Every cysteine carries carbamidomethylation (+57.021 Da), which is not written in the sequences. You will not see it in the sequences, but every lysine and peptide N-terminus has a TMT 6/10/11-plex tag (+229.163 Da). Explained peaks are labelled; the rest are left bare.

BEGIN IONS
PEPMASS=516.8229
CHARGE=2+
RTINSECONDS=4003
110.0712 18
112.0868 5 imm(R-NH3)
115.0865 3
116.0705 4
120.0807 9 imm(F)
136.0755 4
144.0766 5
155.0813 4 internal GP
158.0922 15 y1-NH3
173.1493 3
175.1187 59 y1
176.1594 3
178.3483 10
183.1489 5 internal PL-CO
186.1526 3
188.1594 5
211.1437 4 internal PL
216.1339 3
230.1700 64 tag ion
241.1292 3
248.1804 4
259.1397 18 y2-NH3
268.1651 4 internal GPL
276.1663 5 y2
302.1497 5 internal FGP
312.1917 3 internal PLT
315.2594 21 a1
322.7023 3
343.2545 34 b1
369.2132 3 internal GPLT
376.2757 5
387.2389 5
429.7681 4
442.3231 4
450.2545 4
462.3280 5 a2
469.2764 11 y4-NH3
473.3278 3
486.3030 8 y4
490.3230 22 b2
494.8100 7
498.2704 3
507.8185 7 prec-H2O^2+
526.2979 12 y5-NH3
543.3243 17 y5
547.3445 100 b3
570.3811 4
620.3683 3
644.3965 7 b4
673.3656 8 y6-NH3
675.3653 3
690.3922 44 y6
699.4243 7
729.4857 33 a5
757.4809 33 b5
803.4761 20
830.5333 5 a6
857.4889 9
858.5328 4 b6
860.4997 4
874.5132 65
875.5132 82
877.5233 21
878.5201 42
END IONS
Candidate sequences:
* LFGPLTR - firm, 99%
PTMs: only the fixed ones
Explained intensity: 61%
Cleavages seen: 6 of 6
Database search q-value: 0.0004
Observed mass: 1031.631 Da

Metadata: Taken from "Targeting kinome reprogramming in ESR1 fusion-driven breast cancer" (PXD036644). The study's record names Homo sapiens and Mus musculus. Sample conditions: material: patient-derived xenograft tumor; clinical group: ER-positive breast cancer; fraction: 04. Peptides were produced with trypsin as the protease. Spectra were recorded on LTQ Orbitrap using HCD fragmentation.